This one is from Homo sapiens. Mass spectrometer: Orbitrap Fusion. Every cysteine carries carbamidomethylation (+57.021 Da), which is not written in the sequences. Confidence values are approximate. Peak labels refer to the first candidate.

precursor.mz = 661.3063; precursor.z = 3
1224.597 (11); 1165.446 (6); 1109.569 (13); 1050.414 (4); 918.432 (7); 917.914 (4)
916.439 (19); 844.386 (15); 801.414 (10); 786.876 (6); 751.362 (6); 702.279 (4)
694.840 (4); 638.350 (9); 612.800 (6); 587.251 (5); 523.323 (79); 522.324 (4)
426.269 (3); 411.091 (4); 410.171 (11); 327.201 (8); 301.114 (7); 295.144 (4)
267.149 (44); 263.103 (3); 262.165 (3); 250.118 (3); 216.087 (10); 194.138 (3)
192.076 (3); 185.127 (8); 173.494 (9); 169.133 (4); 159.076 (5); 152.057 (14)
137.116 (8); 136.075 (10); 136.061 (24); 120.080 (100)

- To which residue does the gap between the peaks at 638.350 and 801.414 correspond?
  Difference 163.064, in line with tyrosine (Y) (residue mass 163.063).

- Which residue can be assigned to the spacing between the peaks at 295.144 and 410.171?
  Gap of 115.027 observed, consistent with residue mass 115.027 for aspartate (D).

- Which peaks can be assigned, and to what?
  185.127 [y1 +R(+10)], 327.201 [y3 +AA], 426.269 [y4 +V], 523.323 [y5 +P], 262.165 [y5²⁺], 638.350 [y6 +D], 801.414 [y7 +Y], 916.439 [y8 +D], 1109.569 [y10 +GK(+8)], 1224.597 [y11 +D], 612.800 [y11²⁺], 751.362 [y13²⁺ +NY], 786.876 [y14²⁺ +A], 844.386 [y15²⁺ +D], 917.914 [y16²⁺ +F], 295.144 [b2 +FF], 410.171 [b3 +D], 267.149 [a2], 194.138 [int(GK(+8))], 263.103 [int(FD)], 301.114 [int(DAN)], 120.080 [F immonium], 136.075 [Y immonium]

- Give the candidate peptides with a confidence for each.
  1. FFDANYDGK(+8)DYDPVAAR(+10) [0.99]

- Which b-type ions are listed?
  b2 and b3.